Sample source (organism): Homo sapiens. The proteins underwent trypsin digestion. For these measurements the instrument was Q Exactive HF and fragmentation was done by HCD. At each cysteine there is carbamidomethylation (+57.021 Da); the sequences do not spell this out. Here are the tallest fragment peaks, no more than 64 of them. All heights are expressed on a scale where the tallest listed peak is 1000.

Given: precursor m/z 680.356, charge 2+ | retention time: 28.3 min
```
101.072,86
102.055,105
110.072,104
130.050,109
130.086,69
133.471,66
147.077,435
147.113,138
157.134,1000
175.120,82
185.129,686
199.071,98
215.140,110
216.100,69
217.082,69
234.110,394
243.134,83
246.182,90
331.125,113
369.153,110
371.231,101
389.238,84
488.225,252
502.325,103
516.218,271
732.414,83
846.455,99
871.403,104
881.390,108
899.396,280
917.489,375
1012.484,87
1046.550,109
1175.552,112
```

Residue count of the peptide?
12 residues in total.

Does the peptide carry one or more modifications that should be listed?
Yes. Modification list: methylation on E10.

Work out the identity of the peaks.
102.055: imm E | 130.086: y1-NH3 | 147.113: y1 | 157.134: a2 | 185.129: b2 | 215.140: internal LE-CO | 216.100: internal NT | 243.134: internal LE | 246.182: y2 | 371.231: y3-H2O | 389.238: y3 | 502.325: y4 | 732.414: y6 | 846.455: y7 | 917.489: y8 | 1046.550: y9

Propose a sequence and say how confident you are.
ALEEANTELE(+14.02)VK, highly likely